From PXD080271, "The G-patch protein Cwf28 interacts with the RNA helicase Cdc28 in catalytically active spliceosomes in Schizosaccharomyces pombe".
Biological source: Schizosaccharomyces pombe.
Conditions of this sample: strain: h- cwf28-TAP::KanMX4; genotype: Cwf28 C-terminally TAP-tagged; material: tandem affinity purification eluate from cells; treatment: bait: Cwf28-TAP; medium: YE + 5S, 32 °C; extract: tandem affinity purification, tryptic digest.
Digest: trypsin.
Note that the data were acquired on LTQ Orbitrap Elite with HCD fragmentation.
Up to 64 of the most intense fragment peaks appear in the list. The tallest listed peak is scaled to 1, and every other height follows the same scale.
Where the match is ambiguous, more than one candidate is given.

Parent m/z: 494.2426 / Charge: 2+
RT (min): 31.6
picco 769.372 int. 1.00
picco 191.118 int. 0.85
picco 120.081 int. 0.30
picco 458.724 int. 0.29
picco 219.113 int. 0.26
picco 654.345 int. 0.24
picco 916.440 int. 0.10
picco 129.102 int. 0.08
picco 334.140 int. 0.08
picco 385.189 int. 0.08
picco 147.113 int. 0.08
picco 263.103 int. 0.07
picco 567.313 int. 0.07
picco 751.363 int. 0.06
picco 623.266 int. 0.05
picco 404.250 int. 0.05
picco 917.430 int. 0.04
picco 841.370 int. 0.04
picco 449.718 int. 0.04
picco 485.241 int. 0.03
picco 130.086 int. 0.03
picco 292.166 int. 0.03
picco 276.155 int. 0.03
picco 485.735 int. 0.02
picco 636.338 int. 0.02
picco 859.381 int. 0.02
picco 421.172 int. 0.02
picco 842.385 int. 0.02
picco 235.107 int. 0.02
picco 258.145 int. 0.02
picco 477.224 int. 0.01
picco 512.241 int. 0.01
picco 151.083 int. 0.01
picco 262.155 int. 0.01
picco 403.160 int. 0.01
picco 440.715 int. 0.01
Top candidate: AFDSYKEK
Confidence: 99%
Not ruled out: none found
PTMs: none
Formula: C45H66N10O15
Calculated monoisotopic mass: 986.4709 Da
Mass error: -0.3 ppm
Matched intensity: 95%
Bond coverage: 7 of 7
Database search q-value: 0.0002
Protein: Pre-mRNA-splicing factor cwf11 (cwf11, O94508)
Protein positions: 174-181
Precursor neutral mass: 986.471 Da
Fragment ions:
Imm-F	120.081
y1-H2O	129.102
y1-NH3	130.086
y1	147.113
a2	191.118
b2	219.113
internal FD-CO	235.107
y2-H2O	258.145
internal FD	263.103
y2	276.155
internal YK	292.166
b3	334.140
y6^2+	385.189
b4-H2O	403.160
y3	404.250
b4	421.172
y7-H2O^2+	449.718
y7^2+	458.724
prec-H2O^2+	485.241
y4	567.313
y5-H2O	636.338
y5	654.345
y6-H2O	751.363
y6	769.372
b7	841.370
y7	916.440